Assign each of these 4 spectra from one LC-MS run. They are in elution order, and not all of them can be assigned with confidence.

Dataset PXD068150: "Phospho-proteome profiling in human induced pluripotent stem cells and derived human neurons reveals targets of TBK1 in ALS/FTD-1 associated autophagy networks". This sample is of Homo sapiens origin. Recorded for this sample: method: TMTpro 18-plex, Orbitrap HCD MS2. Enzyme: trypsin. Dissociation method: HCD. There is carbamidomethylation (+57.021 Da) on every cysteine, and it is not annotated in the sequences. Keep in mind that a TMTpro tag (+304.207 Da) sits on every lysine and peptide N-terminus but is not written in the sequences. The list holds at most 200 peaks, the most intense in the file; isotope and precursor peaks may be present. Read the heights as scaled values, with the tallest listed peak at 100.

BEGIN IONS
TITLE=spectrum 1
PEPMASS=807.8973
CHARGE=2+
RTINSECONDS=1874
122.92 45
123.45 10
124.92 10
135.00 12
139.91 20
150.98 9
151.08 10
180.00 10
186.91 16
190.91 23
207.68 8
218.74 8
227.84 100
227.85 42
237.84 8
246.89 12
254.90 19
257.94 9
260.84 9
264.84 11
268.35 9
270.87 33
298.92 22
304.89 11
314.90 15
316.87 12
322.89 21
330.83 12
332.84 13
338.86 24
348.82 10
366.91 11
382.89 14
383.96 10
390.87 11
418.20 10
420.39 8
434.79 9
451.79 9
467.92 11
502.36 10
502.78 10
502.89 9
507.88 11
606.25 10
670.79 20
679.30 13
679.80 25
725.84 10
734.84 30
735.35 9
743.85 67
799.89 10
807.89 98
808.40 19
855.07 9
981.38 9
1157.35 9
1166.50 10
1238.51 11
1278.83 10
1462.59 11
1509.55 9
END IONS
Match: not identified

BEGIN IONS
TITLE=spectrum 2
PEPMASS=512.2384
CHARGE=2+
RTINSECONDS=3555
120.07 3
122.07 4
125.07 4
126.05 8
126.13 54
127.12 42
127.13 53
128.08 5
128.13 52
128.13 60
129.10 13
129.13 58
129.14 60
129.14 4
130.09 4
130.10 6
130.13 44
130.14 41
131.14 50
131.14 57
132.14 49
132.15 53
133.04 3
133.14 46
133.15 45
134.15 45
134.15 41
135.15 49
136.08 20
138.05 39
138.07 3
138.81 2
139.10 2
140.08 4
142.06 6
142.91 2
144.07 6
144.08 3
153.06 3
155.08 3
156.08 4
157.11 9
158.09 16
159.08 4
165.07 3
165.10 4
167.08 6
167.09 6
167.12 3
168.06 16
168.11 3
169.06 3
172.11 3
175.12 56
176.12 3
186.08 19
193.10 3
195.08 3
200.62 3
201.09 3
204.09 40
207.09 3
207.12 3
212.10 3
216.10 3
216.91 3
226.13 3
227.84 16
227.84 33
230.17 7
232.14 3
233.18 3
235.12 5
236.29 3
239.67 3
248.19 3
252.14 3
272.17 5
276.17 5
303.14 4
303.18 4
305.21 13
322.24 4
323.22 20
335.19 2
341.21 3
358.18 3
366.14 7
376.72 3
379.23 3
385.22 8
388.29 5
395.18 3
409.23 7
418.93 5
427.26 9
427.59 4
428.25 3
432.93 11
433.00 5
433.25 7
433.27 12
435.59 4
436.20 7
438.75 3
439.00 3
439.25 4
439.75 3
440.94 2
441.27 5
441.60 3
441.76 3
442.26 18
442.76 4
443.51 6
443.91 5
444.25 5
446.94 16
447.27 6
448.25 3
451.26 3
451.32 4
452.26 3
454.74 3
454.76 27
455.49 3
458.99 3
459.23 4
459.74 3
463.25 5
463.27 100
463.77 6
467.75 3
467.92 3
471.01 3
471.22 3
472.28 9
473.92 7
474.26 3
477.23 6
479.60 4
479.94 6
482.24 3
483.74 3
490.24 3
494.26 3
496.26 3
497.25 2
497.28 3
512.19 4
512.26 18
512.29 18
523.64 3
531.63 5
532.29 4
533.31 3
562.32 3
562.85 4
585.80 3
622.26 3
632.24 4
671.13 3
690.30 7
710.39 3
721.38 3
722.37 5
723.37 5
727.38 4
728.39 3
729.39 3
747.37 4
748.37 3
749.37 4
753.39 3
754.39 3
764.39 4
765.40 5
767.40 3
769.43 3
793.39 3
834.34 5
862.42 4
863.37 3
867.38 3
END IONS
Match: no reliable match

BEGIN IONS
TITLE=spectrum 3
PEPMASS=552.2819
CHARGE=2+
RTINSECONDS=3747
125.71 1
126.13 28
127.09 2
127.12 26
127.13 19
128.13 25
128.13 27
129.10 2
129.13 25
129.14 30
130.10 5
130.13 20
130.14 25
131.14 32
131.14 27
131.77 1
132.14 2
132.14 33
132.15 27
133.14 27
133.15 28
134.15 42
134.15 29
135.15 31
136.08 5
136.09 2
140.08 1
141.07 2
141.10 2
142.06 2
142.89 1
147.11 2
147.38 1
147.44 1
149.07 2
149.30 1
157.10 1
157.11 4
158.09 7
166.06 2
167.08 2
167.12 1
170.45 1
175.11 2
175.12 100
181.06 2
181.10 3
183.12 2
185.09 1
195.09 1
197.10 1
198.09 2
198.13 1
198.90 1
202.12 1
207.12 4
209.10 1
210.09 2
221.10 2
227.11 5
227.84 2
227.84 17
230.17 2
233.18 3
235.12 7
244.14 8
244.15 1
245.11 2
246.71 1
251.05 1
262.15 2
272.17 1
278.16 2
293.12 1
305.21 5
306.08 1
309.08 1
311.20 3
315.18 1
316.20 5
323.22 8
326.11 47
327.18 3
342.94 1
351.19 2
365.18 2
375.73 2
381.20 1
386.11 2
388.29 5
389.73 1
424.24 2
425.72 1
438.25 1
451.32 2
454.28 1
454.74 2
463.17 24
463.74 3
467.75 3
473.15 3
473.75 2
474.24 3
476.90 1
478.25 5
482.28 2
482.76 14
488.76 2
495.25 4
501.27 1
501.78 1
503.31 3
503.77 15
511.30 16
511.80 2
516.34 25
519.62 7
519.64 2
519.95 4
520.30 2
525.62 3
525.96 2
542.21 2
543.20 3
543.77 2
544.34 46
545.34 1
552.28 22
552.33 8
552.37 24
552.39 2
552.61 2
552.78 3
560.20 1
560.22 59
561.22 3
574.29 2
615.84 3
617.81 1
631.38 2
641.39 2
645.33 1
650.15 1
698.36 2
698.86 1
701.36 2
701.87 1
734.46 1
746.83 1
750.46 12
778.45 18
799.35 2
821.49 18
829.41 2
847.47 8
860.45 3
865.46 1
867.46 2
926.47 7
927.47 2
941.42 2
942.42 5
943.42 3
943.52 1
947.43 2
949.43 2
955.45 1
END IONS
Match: no confident match

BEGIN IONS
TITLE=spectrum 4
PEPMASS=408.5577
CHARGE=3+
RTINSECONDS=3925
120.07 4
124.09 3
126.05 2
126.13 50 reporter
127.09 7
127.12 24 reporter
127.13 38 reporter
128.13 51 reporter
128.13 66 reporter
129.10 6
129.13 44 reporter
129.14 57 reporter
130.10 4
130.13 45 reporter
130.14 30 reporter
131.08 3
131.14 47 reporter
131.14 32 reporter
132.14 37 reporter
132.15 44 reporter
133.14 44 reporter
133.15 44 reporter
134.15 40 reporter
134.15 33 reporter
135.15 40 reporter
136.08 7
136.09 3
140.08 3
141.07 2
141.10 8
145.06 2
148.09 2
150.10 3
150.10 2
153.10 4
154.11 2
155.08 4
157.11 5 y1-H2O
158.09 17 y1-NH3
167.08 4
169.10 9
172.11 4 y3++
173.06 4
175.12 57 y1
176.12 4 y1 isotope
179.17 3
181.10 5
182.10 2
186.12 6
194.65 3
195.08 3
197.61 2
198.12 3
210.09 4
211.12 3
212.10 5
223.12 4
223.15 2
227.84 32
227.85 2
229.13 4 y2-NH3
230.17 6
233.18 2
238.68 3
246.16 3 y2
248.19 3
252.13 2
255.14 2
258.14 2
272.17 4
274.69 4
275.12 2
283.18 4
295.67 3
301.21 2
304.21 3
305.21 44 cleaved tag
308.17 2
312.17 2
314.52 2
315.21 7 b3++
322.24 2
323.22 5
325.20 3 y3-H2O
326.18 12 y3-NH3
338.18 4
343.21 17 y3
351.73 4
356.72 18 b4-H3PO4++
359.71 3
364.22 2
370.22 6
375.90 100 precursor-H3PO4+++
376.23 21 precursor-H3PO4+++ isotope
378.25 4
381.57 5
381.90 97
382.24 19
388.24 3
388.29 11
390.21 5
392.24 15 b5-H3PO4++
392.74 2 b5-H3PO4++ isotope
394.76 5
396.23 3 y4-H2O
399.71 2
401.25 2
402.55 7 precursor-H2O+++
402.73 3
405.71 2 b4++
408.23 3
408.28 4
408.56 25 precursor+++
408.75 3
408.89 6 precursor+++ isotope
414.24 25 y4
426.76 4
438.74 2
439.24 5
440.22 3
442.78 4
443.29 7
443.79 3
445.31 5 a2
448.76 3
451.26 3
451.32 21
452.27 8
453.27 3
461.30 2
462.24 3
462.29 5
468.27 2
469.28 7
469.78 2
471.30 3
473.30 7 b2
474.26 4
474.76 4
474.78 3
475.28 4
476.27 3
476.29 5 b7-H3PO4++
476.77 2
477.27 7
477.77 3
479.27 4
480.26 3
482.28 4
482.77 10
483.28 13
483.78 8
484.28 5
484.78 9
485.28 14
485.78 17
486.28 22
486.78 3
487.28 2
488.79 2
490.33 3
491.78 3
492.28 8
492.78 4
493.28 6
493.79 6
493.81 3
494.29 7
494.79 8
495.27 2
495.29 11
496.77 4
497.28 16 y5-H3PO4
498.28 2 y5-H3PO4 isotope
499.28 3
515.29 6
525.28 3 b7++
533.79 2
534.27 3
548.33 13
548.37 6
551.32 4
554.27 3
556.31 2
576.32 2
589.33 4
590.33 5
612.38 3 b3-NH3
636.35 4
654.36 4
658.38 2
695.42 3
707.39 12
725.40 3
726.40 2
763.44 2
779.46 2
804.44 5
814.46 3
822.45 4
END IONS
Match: PART[Phospho]APAR 70%